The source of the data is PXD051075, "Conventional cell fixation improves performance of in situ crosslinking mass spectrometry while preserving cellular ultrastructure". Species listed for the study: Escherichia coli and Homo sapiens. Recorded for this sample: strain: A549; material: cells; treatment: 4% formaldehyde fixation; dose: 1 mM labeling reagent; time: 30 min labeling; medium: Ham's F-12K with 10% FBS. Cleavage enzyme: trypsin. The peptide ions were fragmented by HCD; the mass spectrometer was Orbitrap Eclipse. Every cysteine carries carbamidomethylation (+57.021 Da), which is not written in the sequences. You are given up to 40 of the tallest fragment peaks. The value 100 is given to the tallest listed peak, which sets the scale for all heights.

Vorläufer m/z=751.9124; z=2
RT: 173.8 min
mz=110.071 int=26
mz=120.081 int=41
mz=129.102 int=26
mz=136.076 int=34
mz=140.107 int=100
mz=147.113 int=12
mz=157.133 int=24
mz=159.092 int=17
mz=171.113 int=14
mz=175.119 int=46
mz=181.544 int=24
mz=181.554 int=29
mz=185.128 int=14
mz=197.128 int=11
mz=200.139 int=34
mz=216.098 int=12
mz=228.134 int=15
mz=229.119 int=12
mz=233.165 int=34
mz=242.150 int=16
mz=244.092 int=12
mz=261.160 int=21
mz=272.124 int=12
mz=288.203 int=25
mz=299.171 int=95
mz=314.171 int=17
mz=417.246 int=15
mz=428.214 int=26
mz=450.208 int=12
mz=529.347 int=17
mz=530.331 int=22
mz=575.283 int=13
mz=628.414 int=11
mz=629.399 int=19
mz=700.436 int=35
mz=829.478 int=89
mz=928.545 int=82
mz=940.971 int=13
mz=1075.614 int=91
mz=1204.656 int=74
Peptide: GGK[Propionyl]EFVEAVLELR, 0.90
Elemental formula: C68H111N17O21; Cleavages seen: 10 of 12; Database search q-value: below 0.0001; From protein: Core histone macro-H2A.1 (MACROH2A1, O75367); Species: Homo sapiens; Residues whose order the peaks leave open: G1-K3
Peaks accounted for: 175.119 y1; 288.203 y2; 417.246 y3; 530.331 y4; 629.399 y5; 700.436 y6; 829.478 y7; 928.545 y8; 1075.614 y9; 1204.656 y10; 299.171 b3; 428.214 b4; 575.283 b5; 171.113 internal AV; 229.119 internal VE; 242.150 internal GK[Propionyl]; 314.171 internal K[Propionyl]E; 120.081 imm F